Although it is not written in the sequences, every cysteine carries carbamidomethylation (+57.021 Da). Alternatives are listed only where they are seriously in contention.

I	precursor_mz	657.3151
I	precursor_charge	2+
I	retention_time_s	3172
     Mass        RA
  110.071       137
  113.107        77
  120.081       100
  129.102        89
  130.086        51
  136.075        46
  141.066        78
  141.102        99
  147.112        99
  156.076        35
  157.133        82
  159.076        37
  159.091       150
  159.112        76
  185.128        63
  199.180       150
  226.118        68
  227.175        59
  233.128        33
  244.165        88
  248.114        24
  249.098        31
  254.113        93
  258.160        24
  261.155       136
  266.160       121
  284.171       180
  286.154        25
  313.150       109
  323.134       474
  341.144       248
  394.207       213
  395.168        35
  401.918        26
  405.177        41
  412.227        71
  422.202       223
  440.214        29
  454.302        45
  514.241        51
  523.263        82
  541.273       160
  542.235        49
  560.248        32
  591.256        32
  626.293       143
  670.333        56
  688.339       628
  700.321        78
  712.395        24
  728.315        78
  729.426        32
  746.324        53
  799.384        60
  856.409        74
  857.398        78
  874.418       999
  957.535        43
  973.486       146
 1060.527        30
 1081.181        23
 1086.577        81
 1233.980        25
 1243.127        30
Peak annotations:
110.071	imm. H
120.081	imm. F
129.102	y1-H2O
130.086	y1-NH3
141.066	int AS-H2O
147.112	y1
159.076	int AS
159.091	imm. W
226.118	a3
254.113	b3
258.160	int VW-CO
266.160	y2-H2O
284.171	y2
286.154	int VW
313.150	a4
323.134	b4-H2O
341.144	b4
395.168	int EQH
405.177	int FEQ
412.227	y3
422.202	b5-H2O
440.214	b5
523.263	y4-H2O
541.273	y4
542.235	int FEQH
591.256	int WFEQ
626.293	b6
670.333	y5-H2O
688.339	y5
856.409	y6-H2O
857.398	y6-NH3
874.418	y6
973.486	y7
1060.527	y8
Best candidate: (-17.03)-QAASVWFEQHK
Match probability: 99%
Mods: cyclisation to pyroglutamate on the N-terminus | Formula: C61H84N16O17 | Matched intensity: 72% | Cleavages seen: 8 of 10 | From protein: DIF_9 (Q1WMM8) | Residues: 108-118 | Organism: Schistosoma mansoni | Order not shown by the fragments: Q1-A3

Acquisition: Biological source: Schistosoma mansoni. Cleaved with trypsin. Mass spectrometer used: Q Exactive HF.